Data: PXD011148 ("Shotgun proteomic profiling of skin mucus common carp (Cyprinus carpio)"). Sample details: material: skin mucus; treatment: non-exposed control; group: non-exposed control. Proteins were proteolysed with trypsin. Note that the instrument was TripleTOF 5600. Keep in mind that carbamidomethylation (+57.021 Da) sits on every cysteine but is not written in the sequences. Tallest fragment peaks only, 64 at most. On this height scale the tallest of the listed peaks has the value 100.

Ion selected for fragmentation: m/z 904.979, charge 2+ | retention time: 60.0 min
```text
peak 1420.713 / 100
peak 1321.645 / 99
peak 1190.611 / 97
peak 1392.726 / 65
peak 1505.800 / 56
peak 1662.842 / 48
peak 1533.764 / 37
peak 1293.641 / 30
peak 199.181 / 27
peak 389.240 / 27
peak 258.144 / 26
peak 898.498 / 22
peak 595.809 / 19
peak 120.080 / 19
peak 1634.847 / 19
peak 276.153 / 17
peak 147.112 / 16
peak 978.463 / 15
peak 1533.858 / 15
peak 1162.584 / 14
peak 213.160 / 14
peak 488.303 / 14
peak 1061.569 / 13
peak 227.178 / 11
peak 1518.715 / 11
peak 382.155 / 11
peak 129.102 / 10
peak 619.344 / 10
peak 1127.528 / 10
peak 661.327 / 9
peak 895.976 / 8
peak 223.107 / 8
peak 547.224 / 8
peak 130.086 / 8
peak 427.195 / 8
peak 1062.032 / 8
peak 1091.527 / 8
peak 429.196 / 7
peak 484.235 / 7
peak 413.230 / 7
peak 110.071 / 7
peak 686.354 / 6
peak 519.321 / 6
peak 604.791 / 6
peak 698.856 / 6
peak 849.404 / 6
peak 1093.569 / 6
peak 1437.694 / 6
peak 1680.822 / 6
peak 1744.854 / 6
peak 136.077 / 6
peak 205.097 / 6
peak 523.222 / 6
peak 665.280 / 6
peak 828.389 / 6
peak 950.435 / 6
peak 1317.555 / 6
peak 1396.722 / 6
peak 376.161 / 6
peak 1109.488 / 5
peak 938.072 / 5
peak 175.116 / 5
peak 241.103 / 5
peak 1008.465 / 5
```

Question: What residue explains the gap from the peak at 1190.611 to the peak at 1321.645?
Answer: The gap equals 131.034 and corresponds to methionine (M), which has a residue mass of 131.040.

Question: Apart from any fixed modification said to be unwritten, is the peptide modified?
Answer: Modifications to report: none.

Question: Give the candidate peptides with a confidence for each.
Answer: VLAEIRSEYEMVIEK (0.99)

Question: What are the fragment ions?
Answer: y1-H2O = 129.102, y1-NH3 = 130.086, immonium Y = 136.077, y1 = 147.112, b2 = 213.160, y2-H2O = 258.144, y2 = 276.153, y3 = 389.240, y4 = 488.303, internal-YEMV = 523.222, b10++ = 595.809, y5 = 619.344, b11++ = 661.327, y11++ = 698.856, precursor-H2O++ = 895.976, b8 = 898.498, b9 = 1061.569, y9 = 1127.528, b10 = 1190.611, b11 = 1321.645, a12 = 1392.726, y11 = 1396.722, b12 = 1420.713, a14 = 1634.847, b14 = 1662.842

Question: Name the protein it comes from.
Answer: Keratin, type I cytoskeletal 47 kDa-like (LOC109084359, A0A9Q9ZTI9), residues 302 to 316; the same sequence is also encoded elsewhere (other genes: 8).

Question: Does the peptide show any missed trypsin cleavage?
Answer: Total missed: 1 (after R6).

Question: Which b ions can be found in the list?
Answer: b2, b8, b9, b10, b11, b12 and b14.